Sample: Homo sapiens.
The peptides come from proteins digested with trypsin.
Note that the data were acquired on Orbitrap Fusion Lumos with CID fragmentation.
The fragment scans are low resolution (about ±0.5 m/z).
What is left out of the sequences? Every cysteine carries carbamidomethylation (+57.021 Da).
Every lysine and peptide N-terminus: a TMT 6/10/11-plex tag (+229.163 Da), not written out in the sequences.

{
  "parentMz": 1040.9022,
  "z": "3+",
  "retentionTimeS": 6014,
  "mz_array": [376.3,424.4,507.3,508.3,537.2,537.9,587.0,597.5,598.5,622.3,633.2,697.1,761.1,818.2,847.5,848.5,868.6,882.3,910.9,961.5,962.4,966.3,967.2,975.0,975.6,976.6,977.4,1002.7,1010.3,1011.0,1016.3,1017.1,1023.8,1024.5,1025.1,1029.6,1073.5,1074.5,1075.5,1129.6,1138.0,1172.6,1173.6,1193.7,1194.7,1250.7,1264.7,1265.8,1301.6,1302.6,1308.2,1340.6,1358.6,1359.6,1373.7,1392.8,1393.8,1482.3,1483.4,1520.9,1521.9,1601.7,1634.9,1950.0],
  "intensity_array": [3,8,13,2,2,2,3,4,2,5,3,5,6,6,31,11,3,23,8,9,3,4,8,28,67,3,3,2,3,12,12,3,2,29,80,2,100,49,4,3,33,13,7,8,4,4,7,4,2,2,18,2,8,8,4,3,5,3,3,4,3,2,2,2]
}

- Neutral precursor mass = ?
  The expression (m/z − 1.00728) × 3 evaluates to 3119.685 Da.

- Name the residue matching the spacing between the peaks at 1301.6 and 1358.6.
  The residue matching the gap of 57.0 is glycine (G), residue mass 57.0.

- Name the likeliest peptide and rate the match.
  VLRPQVTAVAQQNQGEVPEPQDMK
Confidence: confident, 99%
Could also be: none close

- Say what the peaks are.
  y1 = 376.3 | y2 = 507.3 | y3 = 622.3 | y5 = 847.5 | y7 = 1073.5 | y7²⁺ = 537.2 | y8 = 1172.6 | y8²⁺ = 587.0 | y9 = 1301.6 | y10 = 1358.6 | b9 = 1193.7 | b9²⁺ = 597.5 | b10 = 1264.7 | b11 = 1392.8 | b11²⁺ = 697.1 | b12 = 1520.9 | b12²⁺ = 761.1 | b13 = 1634.9 | b14²⁺ = 882.3 | b16²⁺ = 975.0 | b17²⁺ = 1024.5 | b19²⁺ = 1138.0 | b21²⁺ = 1250.7 | b22²⁺ = 1308.2 | b23²⁺ = 1373.7 | b17-NH3²⁺ = 1016.3 | y2 13C = 508.3 | y5 13C = 848.5 | y7 13C = 1074.5 | y8 13C = 1173.6 | b9 13C = 1194.7 | b10 13C = 1265.8 | y9 13C = 1302.6 | y10 13C = 1359.6 | b12 13C = 1521.9

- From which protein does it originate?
  Cytoplasmic dynein 1 heavy chain 1 (DYNC1H1, Q14204), residues 483 to 506.

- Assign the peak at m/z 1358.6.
  Assignment for m/z 1358.6: y10, i.e. the last 10 residues (GEVPEPQDMK), charge 1+.

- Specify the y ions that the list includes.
  y1, y2, y3, y5, y7, y8, y9 and y10.